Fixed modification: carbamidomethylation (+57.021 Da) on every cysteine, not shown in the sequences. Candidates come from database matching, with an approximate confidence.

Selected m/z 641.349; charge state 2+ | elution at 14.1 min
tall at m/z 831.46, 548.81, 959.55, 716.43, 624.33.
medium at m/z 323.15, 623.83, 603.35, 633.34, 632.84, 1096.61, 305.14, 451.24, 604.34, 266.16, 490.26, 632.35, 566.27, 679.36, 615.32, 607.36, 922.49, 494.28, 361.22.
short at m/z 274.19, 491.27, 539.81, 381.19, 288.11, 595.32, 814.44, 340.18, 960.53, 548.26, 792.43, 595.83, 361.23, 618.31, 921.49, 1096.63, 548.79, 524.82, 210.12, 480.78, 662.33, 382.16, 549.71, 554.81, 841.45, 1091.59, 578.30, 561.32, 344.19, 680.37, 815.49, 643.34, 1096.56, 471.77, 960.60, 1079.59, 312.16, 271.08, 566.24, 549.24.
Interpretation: GQHKDILESVR [99%]
Modifications: none | Theoretical neutral mass: 1280.6837 Da | Intensity explained: 75% | Stretches of unproven order: G1-Q2, V10-R11
Peak assignments: internal HK at 266.16, y2+ at 274.19, b3-H2O+ at 305.14, b3+ at 323.15, b6++ at 340.18, y3-NH3+ at 344.19, y3+ at 361.22, internal HKD at 381.19, b4+ at 451.24, y8-NH3++ at 471.77, y4+ at 490.26, y9-H2O++ at 539.81, b5-H2O+ at 548.26, y9++ at 548.81, b5-NH3+ at 549.24, b5+ at 566.27, y5+ at 603.35, precursor-H2O++ at 632.35, precursor-NH3++ at 632.84, precursor-NH3++ 13C at 633.34, b6-NH3+ at 662.33, b6+ at 679.36, y6+ at 716.43, b7+ at 792.43, y7-NH3+ at 814.44, y7+ at 831.46, b8+ at 921.49, y8+ at 959.55, y9-NH3+ at 1079.59, y9+ at 1096.61

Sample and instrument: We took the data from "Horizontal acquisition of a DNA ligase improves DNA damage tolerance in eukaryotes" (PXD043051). The specimen is from Adineta vaga. Sample details: material: whole animal soluble protein extract. Protein cleavage by trypsin. Note that the instrument was timsTOF Pro.